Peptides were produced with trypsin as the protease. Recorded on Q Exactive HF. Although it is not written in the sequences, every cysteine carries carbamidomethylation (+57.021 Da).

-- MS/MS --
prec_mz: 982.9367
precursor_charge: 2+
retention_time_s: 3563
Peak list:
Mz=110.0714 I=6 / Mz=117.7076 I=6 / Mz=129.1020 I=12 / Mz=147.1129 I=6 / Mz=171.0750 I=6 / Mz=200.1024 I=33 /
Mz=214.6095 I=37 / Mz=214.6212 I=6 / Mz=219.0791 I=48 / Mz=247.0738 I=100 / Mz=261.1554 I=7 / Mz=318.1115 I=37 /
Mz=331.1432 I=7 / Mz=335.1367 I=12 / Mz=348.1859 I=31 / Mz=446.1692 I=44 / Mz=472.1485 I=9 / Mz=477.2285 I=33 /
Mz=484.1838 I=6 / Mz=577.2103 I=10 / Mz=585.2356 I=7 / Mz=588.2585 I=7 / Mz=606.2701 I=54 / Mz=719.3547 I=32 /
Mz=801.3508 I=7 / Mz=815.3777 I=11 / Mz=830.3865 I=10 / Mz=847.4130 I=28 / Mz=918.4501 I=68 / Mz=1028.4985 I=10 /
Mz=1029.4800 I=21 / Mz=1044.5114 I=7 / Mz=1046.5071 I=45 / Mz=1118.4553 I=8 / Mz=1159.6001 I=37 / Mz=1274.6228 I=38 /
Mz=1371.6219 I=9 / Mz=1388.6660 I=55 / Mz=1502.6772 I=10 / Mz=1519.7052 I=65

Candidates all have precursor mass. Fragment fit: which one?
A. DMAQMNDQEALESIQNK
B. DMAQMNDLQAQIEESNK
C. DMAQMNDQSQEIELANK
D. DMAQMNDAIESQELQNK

B, which is DMAQMNDLQAQIEESNK. Matched b and y ions by option: 10 for A, 18 for B, 10 for C and 10 for D.

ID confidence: confident, 99%
What each peak is: y(1) = 147.11; y(2) = 261.16; y(3) = 348.19; y(4) = 477.23; y(5) = 606.27; y(6) = 719.35; y(7) = 847.41; y(8) = 918.45; y(9) = 1046.51; y(10) = 1159.60; y(11) = 1274.62; y(12) = 1388.67; y(13) = 1519.71; b(2) = 247.07; b(3) = 318.11; b(4) = 446.17; b(5) = 577.21; b(10) = 1118.46; y(1)-H2O = 129.10; y(5)-H2O = 588.26; y(7)-NH3 = 830.39; y(9)-H2O = 1028.50; y(9)-NH3 = 1029.48; y(12)-NH3 = 1371.62; y(13)-NH3 = 1502.68; y(14)-H2O²⁺ = 815.38; a(2) = 219.08; internal AQ = 200.10; internal MAQ = 331.14